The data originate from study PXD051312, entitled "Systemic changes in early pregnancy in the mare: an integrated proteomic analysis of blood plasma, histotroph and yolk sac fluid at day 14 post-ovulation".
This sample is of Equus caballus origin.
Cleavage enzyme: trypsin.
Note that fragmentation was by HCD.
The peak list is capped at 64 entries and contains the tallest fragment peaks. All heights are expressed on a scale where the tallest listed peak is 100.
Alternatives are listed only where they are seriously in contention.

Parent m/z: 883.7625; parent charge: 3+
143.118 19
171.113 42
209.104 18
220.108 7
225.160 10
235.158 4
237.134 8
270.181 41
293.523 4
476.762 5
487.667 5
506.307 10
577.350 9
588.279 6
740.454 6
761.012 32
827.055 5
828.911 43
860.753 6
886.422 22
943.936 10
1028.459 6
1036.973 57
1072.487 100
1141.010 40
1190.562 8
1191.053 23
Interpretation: AVVVHAGEDDLGRGGNQASVENGNAGR (probable, 90%)
Mods: none; Molecular formula: C106H173N39O41; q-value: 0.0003; Protein match: Superoxide dismutase [Cu-Zn] (SOD3, A0A9L0SUY6); Observed mass: 2648.266 Da; Order taken from the database: A1-V2, G7-E8, L11-E21, N22-R27
Interpreted peaks:
143.118 19 a2
171.113 42 b2
209.104 18 HA internal
220.108 7 none
225.160 10 none
235.158 4 none
237.134 8 VH internal
270.181 41 b3
293.523 4 none
476.762 5 none
487.667 5 none
506.307 10 b5
577.350 9 b6
588.279 6 y6
740.454 6 none
761.012 32 none
827.055 5 y25+++
828.911 43 y17++
860.753 6 none
886.422 22 y18++
943.936 10 y19++
1028.459 6 y21-NH3++
1036.973 57 y21++
1072.487 100 y22++
1141.010 40 y23++
1190.562 8 y24++
1191.053 23 none